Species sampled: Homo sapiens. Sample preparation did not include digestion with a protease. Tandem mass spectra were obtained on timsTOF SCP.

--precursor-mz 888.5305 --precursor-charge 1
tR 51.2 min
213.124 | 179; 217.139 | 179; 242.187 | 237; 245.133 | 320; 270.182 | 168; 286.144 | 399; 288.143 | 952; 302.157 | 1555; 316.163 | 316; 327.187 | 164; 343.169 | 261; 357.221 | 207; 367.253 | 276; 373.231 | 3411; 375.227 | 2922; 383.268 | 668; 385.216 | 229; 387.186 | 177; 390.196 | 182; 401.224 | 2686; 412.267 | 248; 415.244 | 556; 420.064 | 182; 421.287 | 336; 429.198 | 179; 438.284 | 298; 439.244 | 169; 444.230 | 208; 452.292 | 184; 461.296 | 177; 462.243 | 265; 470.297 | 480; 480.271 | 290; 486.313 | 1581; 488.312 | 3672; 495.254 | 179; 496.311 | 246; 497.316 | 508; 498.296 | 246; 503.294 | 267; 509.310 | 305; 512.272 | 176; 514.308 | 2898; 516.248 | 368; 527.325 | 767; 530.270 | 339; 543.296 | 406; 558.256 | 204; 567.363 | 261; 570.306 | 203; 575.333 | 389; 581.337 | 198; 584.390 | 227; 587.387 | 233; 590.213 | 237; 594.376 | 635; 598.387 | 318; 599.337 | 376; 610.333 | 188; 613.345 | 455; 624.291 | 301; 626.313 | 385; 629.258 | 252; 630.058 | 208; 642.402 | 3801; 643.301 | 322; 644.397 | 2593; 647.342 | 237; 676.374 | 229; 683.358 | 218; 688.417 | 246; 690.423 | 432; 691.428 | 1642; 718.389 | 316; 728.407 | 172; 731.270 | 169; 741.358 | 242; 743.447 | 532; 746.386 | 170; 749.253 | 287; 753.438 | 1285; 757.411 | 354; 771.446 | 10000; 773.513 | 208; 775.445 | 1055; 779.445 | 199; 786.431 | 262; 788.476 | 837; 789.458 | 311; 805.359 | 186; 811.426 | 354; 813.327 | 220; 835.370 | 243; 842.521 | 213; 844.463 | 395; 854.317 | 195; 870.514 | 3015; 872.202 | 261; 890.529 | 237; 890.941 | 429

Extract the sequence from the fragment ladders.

A precursor at m/z 888.5305 with charge 1+ means a neutral mass of 887.523 Da.

y-ion series, C-terminus onward, starting at 19.018 (water plus a proton):
y 375.227: +356.209 = an unresolved gap
y 488.312: +113.085 = L/I
y 587.387: +99.075 = V
y 644.397: +57.010 = G
y 775.445: +131.048 = M
Beyond the last y ion, up to the whole peptide (MH+): 113.09 = L/I

b ladder, read from the N-terminal end, beginning with a proton (1.007):
b2 245.133: +244.126 = a gap, perhaps F + P, or L/I + M
b3 302.157: +57.024 = G
b4 401.224: +99.067 = V
b5 514.308: +113.084 = L/I
b6 642.402: +128.094 = K
b7 771.446: +129.044 = E
Going from the last b ion to the whole peptide (MH+ minus water): 99.07 = V

The peptide in the match is LMGVLKEV, at 887.515 Da by calculation. Caveat: nothing in these steps tells L from I.

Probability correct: 99%
Peak identities:
217.14	a2
242.19	LK internal
245.13	b2
270.18	GVL internal
288.14	MGV internal
302.16	b3
357.22	y3-H2O
373.23	a4
375.23	y3
401.22	b4
470.30	y4-H2O
486.31	a5
488.31	y4
514.31	b5
587.39	y5
642.40	b6
644.40	y6
743.45	a7
753.44	b7-H2O
771.45	b7
775.45	y7
870.51	precursor-H2O